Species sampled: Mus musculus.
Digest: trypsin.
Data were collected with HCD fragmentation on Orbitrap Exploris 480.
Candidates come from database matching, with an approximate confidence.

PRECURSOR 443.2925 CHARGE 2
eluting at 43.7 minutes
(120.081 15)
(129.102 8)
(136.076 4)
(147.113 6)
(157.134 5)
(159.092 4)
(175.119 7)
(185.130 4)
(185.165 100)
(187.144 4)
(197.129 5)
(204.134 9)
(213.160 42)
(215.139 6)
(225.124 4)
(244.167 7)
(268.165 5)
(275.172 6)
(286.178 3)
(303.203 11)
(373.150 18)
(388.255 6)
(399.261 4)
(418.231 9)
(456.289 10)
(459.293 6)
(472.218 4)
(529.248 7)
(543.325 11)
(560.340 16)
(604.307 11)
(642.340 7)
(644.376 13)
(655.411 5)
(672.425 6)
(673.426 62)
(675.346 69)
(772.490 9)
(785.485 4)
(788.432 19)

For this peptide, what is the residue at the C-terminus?
K (lysine).

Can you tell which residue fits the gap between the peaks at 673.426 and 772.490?
A residue mass of 99.068, that of valine (V), matches the observed gap of 99.064.

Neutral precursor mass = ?
Mass (neutral) 884.570 Da, computed as (m/z − 1.00728) × 2.

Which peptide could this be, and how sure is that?
LVLTALQK
How sure: secure, 99%

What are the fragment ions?
y1-H2O 129.102, y1 147.113, int. AL-CO 157.134, int. AL 185.130, a2 185.165, int. LT-CO 187.144, int. LT-H2O 197.129, b2 213.160, int. LT 215.139, int. LTA-H2O 268.165, y2 275.172, int. LTA 286.178, y3 388.255, int. LTAL 399.261, y4 459.293, y5 560.340, y6-H2O 655.411, y6 673.426, y7 772.490